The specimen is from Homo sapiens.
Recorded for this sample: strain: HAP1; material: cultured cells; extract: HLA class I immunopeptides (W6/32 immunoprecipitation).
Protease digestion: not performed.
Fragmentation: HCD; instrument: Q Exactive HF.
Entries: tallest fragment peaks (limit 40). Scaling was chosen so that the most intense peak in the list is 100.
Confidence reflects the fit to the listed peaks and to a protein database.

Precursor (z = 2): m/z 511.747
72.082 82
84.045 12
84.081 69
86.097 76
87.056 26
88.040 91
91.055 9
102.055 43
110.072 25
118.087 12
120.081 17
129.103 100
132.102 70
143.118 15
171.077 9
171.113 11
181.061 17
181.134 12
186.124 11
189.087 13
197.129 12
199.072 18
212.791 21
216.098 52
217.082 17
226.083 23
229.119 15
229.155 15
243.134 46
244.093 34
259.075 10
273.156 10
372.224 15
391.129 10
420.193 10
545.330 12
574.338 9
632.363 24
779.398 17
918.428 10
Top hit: NEM[+15.9949]SGKVEL (confidence 99%)
Elemental formula: C41H71N11O17S; Matched intensity: 60%; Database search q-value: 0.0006; Protein match: LIM and calponin homology domains-containing protein 1 (LIMCH1, Q9UPQ0); Organism: Homo sapiens; Neutral mass: 1021.479 Da; Order not fixed by the main ion series: N1-E2, G5-E8
Annotated peaks: {"132.10": "y1", "545.33": "y5", "632.36": "y6", "779.40": "y7", "244.09": "b2", "391.13": "b3", "243.13": "y2-H2O", "226.08": "b2-H2O", "87.06": "a1", "216.10": "a2", "186.12": "internal GK", "229.12": "internal VE", "273.16": "internal SGK", "372.22": "internal SGKV", "420.19": "internal M[+15.9949]SGK", "72.08": "Imm-V", "84.05": "Imm-E-H2O", "84.08": "Imm-K-NH3", "86.10": "Imm-L/I", "102.06": "Imm-E"}